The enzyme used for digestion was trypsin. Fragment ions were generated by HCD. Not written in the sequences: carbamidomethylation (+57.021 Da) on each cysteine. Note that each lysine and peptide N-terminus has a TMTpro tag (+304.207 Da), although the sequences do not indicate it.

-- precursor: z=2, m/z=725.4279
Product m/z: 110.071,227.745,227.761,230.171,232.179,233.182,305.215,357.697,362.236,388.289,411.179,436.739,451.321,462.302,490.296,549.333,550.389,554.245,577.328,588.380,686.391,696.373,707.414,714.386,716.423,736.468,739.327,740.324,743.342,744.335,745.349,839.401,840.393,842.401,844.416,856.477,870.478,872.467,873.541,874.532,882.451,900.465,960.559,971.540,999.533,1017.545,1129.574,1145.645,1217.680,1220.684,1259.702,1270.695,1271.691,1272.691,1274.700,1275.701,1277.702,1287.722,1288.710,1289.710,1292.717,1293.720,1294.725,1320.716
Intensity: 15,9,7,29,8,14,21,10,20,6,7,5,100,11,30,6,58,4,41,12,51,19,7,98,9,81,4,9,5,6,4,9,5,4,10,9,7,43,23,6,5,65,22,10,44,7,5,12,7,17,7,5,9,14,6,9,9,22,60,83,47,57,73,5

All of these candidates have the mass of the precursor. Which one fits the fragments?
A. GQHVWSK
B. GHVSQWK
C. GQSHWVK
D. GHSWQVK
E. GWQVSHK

Best fit: C
The b and y ion matches total 5 for A, 3 for B, 11 for C, 5 for D and 4 for E.

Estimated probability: 0.99
Annotated peaks: [(451.321, "y1"), (714.386, "b4"), (736.468, "y3"), (900.465, "b5"), (550.389, "y2"), (686.391, "a4"), (999.533, "b6"), (872.467, "a5"), (577.328, "b3"), (490.296, "b2"), (960.559, "y5"), (305.215, "cleaved tag"), (362.236, "b1"), (696.373, "b4-H2O"), (110.071, "immonium H"), (462.302, "a2"), (357.697, "b4++"), (971.540, "a6"), (716.423, "parent-H2O++"), (411.179, "int. SHW"), (549.333, "a3"), (882.451, "b5-H2O")]